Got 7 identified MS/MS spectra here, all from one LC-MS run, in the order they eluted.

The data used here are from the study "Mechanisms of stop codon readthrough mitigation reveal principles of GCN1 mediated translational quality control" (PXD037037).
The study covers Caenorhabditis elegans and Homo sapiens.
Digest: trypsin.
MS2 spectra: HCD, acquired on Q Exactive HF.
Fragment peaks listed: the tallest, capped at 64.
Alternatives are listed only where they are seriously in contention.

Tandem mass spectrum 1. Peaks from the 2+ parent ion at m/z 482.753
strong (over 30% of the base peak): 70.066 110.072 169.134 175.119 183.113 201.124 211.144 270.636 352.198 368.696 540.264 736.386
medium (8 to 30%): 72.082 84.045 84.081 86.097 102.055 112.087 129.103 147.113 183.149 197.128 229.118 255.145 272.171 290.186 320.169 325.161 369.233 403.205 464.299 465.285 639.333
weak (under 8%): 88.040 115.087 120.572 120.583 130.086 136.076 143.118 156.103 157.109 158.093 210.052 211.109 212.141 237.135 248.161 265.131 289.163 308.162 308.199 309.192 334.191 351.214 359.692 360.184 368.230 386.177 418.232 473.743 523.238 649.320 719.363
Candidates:
* EVPVHNNR - 0.99
Order not fixed by the main ion series: none
Assignments:
m/z 175.119: y1
m/z 289.163: y2
m/z 403.205: y3
m/z 540.264: y4
m/z 270.636: y4^2
m/z 639.333: y5
m/z 320.169: y5^2
m/z 736.386: y6
m/z 368.696: y6^2
m/z 418.232: y7^2
m/z 229.118: b2
m/z 157.109: y1-H2O
m/z 158.093: y1-NH3
m/z 386.177: y3-NH3
m/z 523.238: y4-NH3
m/z 719.363: y6-NH3
m/z 360.184: y6-NH3^2
m/z 211.109: b2-H2O
m/z 308.162: b3-H2O
m/z 102.055: a1
m/z 201.124: a2
m/z 473.743: parent-H2O^2
m/z 169.134: int(VP-CO)
m/z 197.128: int(VP)
m/z 237.135: int(VH)
m/z 334.191: int(PVH)
m/z 70.066: immonium P
m/z 72.082: immonium V
m/z 84.045: immonium E-H2O
m/z 110.072: immonium H
m/z 112.087: immonium R-NH3

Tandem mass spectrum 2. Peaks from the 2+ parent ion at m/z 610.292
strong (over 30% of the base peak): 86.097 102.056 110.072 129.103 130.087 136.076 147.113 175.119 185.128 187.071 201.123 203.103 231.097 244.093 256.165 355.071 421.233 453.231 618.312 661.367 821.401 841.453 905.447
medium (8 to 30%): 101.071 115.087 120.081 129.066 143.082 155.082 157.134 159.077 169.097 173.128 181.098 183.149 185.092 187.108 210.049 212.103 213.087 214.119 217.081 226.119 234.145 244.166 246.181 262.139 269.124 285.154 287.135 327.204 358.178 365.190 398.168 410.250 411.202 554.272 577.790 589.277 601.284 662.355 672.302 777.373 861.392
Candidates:
* GEGAPM[Oxidation]SSAQIR - 0.90
Order not fixed by the main ion series: G1-E2, P5-M6, S7-I11
Assignments:
m/z 175.119: y1
m/z 661.367: y6
m/z 905.447: y8
m/z 453.231: y8^2
m/z 187.071: b2
m/z 244.093: b3
m/z 841.453: y8-CH4SO
m/z 421.233: y8-CH4SO^2
m/z 159.077: a2
m/z 601.284: parent-H2O^2
m/z 226.119: int(GAP)
m/z 269.124: int(SAQ-H2O)
m/z 287.135: int(SAQ)
m/z 86.097: immonium L/I
m/z 101.071: immonium Q
m/z 102.056: immonium E

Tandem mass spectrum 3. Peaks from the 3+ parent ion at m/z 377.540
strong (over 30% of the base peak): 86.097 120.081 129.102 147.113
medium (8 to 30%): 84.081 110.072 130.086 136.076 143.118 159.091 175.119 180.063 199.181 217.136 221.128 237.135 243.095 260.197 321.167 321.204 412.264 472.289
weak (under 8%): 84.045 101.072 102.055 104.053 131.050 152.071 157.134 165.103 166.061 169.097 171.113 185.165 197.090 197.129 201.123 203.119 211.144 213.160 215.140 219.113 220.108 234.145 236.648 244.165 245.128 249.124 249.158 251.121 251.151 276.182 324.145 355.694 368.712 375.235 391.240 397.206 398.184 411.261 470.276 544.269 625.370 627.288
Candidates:
* VHPTSAFMIK - 0.90
Order not fixed by the main ion series: V1-H2, P3-F7
Assignments:
m/z 147.113: y1
m/z 260.197: y2
m/z 391.240: y3
m/z 237.135: b2
m/z 129.102: y1-H2O
m/z 130.086: y1-NH3
m/z 84.081: immonium K-NH3
m/z 86.097: immonium L/I
m/z 104.053: immonium M
m/z 110.072: immonium H
m/z 120.081: immonium F

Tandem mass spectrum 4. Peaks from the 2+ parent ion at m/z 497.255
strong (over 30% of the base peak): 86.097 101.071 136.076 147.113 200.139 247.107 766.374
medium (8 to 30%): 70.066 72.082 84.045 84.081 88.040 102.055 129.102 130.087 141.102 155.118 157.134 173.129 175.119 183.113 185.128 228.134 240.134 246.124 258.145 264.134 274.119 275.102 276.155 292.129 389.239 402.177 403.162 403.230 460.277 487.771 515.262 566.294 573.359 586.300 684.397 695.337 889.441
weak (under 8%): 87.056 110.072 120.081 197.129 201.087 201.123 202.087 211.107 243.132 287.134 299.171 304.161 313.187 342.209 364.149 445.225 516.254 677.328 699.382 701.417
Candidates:
* NLAEYVER - 0.99
Order not fixed by the main ion series: N1-L2
Assignments:
m/z 175.119: y1
m/z 304.161: y2
m/z 403.230: y3
m/z 566.294: y4
m/z 695.337: y5
m/z 766.374: y6
m/z 228.134: b2
m/z 299.171: b3
m/z 287.134: y2-NH3
m/z 677.328: y5-H2O
m/z 211.107: b2-NH3
m/z 87.056: a1
m/z 200.139: a2
m/z 364.149: int(AEY)
m/z 72.082: immonium V
m/z 84.045: immonium E-H2O
m/z 86.097: immonium L/I
m/z 102.055: immonium E
m/z 136.076: immonium Y

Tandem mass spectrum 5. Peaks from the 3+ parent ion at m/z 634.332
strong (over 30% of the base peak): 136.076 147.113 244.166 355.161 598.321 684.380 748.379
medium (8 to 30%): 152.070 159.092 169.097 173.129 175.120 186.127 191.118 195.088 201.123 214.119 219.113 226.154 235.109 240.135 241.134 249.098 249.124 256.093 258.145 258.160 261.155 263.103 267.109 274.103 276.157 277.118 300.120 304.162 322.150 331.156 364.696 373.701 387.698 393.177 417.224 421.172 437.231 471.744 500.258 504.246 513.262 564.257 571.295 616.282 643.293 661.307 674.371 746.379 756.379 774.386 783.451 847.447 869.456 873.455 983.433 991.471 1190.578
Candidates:
* EHISHGIVSTEIPAADPK - 0.90
Order not fixed by the main ion series: E1-H2, I3-G6, S9-E11, P13-D16
Assignments:
m/z 147.113: y1
m/z 244.166: y2
m/z 598.321: y6
m/z 267.109: b2
m/z 661.307: b6
m/z 331.156: b6^2
m/z 774.386: b7
m/z 387.698: b7^2
m/z 873.455: b8
m/z 437.231: b8^2
m/z 1190.578: b11
m/z 226.154: y2-H2O
m/z 249.098: b2-H2O
m/z 643.293: b6-H2O
m/z 322.150: b6-H2O^2
m/z 756.379: b7-H2O
m/z 471.744: b9-H2O^2
m/z 240.135: int(PAA)
m/z 355.161: int(PAAD)

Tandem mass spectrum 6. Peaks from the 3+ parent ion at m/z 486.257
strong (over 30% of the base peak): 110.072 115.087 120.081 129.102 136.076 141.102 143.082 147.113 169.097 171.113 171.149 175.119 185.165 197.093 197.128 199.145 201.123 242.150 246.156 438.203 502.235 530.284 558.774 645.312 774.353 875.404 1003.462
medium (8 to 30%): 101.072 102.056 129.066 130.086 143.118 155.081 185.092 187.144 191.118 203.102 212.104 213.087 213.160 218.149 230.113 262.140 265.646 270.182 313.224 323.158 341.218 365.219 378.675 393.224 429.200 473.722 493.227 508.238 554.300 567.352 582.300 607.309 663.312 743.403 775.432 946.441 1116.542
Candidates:
* AAVVLGATEDHFAR - 0.99
Order not fixed by the main ion series: none
Assignments:
m/z 175.119: y1
m/z 246.156: y2
m/z 393.224: y3
m/z 530.284: y4
m/z 265.646: y4^2
m/z 645.312: y5
m/z 323.158: y5^2
m/z 774.353: y6
m/z 875.404: y7
m/z 438.203: y7^2
m/z 946.441: y8
m/z 473.722: y8^2
m/z 1003.462: y9
m/z 502.235: y9^2
m/z 1116.542: y10
m/z 558.774: y10^2
m/z 143.082: b2
m/z 242.150: b3
m/z 341.218: b4
m/z 378.675: y6-H2O^2
m/z 429.200: y7-H2O^2
m/z 493.227: y9-H2O^2
m/z 115.087: a2
m/z 313.224: a4
m/z 101.072: int(GA-CO)
m/z 129.066: int(GA)
m/z 143.118: int(AV-CO)
m/z 171.113: int(AV)
m/z 171.149: int(VV-CO)
m/z 185.165: int(VL-CO)
m/z 199.145: int(VV)
m/z 212.104: int(GAT-H2O)
m/z 213.160: int(VL)
m/z 230.113: int(GAT)
m/z 270.182: int(AVV)
m/z 102.056: immonium E
m/z 110.072: immonium H
m/z 120.081: immonium F

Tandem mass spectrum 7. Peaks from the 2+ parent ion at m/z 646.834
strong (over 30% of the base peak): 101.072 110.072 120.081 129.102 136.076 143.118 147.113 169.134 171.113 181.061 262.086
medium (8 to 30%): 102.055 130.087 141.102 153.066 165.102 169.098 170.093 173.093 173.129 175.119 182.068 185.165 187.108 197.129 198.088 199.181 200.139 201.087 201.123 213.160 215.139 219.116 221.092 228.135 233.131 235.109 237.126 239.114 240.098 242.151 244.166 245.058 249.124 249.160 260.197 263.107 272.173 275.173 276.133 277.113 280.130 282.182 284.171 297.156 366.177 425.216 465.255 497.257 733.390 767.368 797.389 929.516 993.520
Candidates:
* VAEPVFEM[Oxidation]VGAK - 0.90
Order not fixed by the main ion series: V1-A2, P4-V5, F6-V9, G10-A11
Assignments:
m/z 147.113: y1
m/z 275.173: y3
m/z 797.389: y7
m/z 993.520: y9
m/z 497.257: y9^2
m/z 171.113: b2
m/z 129.102: y1-H2O
m/z 130.087: y1-NH3
m/z 200.139: y2-H2O
m/z 201.123: y2-NH3
m/z 733.390: y7-CH4SO
m/z 929.516: y9-CH4SO
m/z 465.255: y9-CH4SO^2
m/z 143.118: a2
m/z 228.135: int(VGA)
m/z 102.055: immonium E
m/z 120.081: immonium F